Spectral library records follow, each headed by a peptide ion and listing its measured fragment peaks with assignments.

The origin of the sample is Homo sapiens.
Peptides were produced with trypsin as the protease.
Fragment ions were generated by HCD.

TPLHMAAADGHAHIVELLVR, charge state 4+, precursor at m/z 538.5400
120.081 100
129.102 50
130.086 26
136.075 74
143.118 22
147.112 38
155.081 18
157.133 19
159.112 32
171.112 17 a2
173.128 13
175.118 61 y1
183.149 15
185.128 11
185.165 16
187.107 18
187.144 13
197.128 10
199.180 54
201.123 18
207.112 26
214.118 12
215.138 20
227.174 19
235.106 25
243.133 11
251.149 19
274.186 11 y2
276.166 12
288.203 21
302.149 21
322.186 11
387.271 17 y3
423.233 18
500.353 20 y4
521.269 11
531.283 12
591.780 13
595.282 13
614.294 23
629.397 38 y5
642.310 11
652.308 24
655.807 22 b13++
657.268 28
661.820 11
662.324 12
679.879 11 y12++
693.366 10
694.360 15
715.389 11 y13++
727.370 21
728.483 20
751.407 11
763.339 14
764.418 11
780.352 17
786.433 12 y15++
840.458 15
851.943 11 y16++
875.449 11
881.344 22
892.480 12
978.599 13 y8
Assignment confidence: 0.98

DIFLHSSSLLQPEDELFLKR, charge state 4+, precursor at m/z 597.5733
110.071 6 imm H
115.076 3
117.092 12
120.081 9 imm F
129.103 5
133.086 55
141.103 5
156.102 6
156.903 5
175.119 13 y1
175.133 8
177.113 31
183.113 5
199.108 9 PE-CO internal
199.126 4
199.181 25 LL-CO internal
201.124 100 a2
221.138 7
227.103 11 PE internal
227.177 8 LL internal
229.119 18 b2
242.150 17 LQ internal
251.149 3 LH internal
303.215 5 y2
327.204 10
342.129 8 PED internal
342.347 5
357.069 5
386.372 4
398.221 7 FLH internal
416.302 9 y3
471.174 4 PEDE internal
525.280 3 y8++
563.370 14 y4
563.505 5
573.814 61 y9++
579.534 20
580.482 37
584.260 5 PEDEL internal
628.836 9 y10-H2O++
629.332 18 y10-NH3++
633.671 5 y16+++
660.379 10
676.452 9 y5
713.362 3 b6
720.728 5
738.417 4
754.393 6
772.403 7
781.919 8
805.485 8
806.499 5
851.408 4
869.414 13 b8-H2O
882.486 3
885.478 9
887.428 14 b8
920.524 22 y7
982.502 32 b9-H2O
1000.514 21 b9
1013.550 7
1049.568 7 y8
1113.592 8 b10
1146.619 25 y9
Assignment confidence: 0.99

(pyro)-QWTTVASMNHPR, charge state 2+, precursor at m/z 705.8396
120.082 3
129.103 6
130.087 4
138.953 2
142.939 3
143.119 4
164.922 3
185.093 6
189.208 3
192.950 4
193.399 3
202.301 3
207.026 46
254.151 8
271.015 4
272.173 24 y2
279.048 7
281.981 5
284.011 6
289.024 5
292.004 52
294.956 4
295.014 6
298.925 6
305.994 18
313.027 28
329.087 7
334.430 4
350.986 36
351.027 4
351.068 35
376.902 21
381.161 5 b3-H2O
399.171 6 b3
409.233 4 y3
438.178 5
446.217 9
464.198 34
482.206 48 b4-H2O
500.222 6 b4
535.108 5
557.282 5 y10++
581.276 28 b5-H2O
583.324 6
654.320 9 y5
689.837 6
695.827 9
741.350 43 y6
791.898 6
812.389 100 y7
911.459 26 y8
912.443 5
1012.498 20 y9
1132.517 8
1151.396 6
1169.292 6
Assignment confidence: 0.99